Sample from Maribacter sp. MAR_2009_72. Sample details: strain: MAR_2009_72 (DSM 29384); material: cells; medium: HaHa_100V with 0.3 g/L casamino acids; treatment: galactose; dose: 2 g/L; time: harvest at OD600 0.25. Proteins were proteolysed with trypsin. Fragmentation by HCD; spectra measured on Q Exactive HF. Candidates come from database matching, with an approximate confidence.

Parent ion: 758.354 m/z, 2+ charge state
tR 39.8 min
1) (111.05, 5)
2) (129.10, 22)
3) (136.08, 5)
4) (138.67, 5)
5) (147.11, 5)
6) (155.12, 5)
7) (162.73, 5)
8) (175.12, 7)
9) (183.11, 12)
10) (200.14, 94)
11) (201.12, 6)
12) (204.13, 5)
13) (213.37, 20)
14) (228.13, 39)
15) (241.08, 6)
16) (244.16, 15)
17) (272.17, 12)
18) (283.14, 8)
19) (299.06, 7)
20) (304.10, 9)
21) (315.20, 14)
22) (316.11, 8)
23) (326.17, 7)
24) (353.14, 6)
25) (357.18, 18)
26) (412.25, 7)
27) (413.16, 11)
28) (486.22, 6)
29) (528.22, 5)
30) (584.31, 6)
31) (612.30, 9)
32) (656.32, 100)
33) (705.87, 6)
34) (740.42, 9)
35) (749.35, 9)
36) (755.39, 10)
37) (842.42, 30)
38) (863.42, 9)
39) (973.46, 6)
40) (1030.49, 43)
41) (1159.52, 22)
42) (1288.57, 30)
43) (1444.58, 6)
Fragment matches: 147.11 = y1 +K; 244.16 = y2 +P; 315.20 = y3 +A; 656.32 = y6 +PED; 755.39 = y7 +V; 842.42 = y8 +S; 973.46 = y9 +M; 1030.49 = y10 +G; 1159.52 = y11 +E; 1288.57 = y12 +E; 228.13 = b2 +NI; 357.18 = b3 +E; 486.22 = b4 +E; 129.10 = y1-H2O; 200.14 = a2; 749.35 = precursor-H2O^2+; 316.11 = int(EEG); 326.17 = int(VPE)
Proposed sequence: NIEEGMSVPEDAPK
Match confidence: confident, 99%
Monoisotopic mass: 1514.6923 Da; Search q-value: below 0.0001; Neutral mass: 1514.693 Da; Residues the ladder does not order: N1-I2, P9-D11